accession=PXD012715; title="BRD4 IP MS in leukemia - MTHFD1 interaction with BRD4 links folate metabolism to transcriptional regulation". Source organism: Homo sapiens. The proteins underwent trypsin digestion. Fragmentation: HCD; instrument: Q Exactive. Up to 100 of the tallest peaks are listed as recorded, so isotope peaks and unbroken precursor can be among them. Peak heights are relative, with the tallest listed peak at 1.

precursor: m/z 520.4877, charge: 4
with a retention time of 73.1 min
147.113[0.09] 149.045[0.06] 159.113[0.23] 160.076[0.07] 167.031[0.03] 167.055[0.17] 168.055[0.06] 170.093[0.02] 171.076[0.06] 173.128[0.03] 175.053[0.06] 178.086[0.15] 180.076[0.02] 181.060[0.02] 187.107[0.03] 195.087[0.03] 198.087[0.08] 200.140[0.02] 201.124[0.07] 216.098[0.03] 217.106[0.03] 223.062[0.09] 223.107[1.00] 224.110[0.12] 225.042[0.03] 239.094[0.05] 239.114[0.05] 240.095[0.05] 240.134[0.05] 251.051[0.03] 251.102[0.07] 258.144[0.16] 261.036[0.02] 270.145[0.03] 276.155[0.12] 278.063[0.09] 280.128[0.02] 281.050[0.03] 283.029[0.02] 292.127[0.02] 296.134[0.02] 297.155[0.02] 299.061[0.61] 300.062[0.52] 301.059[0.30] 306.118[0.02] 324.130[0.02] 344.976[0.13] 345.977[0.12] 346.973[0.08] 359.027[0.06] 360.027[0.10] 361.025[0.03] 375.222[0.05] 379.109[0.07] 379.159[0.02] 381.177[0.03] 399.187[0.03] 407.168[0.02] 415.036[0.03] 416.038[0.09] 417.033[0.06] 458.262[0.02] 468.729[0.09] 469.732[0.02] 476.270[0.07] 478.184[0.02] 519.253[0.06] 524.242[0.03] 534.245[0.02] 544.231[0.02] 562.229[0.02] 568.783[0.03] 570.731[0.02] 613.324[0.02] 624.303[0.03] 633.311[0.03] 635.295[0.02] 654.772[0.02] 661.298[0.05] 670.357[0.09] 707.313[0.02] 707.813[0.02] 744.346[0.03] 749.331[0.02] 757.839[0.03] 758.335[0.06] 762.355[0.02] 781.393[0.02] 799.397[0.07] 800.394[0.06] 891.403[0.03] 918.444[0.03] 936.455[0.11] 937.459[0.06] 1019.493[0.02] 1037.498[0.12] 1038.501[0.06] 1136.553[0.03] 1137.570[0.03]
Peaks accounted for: 147.113 y1; 276.155 y2; 375.222 y3; 476.270 y4; 613.324 y5; 670.357 y6; 799.397 y7; 936.455 y8; 468.729 y8 2+; 1037.498 y9; 1136.553 y10; 568.783 y10 2+; 707.313 y12 2+; 757.839 y13 2+; 251.102 b2; 379.159 b3; 258.144 y2-H2O; 458.262 y4-H2O; 918.444 y8-H2O; 1019.493 y9-H2O; 624.303 y11-NH3 2+; 749.331 y13-NH3 2+; 223.107 a2; 296.134 int(GHT); 306.118 int(HEG-H2O); 324.130 int(HEG); 379.109 int(TC[Methylthio]Q); 478.184 int(VTC[Methylthio]Q); 224.110 a2 13C; 707.813 y12 2+ 13C; 800.394 y7 13C; 937.459 y8 13C; 1038.501 y9 13C; 1137.570 y10 13C
Candidate sequences:
- SYQSVTC[Methylthio]QVTHEGHTVEK	0.99
Formula: C86H135N25O31S2
Calculated mass: 2077.9197 Da
Matched intensity: 38%
Backbone bonds with an ion: 14 of 17
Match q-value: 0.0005
Neutral mass: 2077.922 Da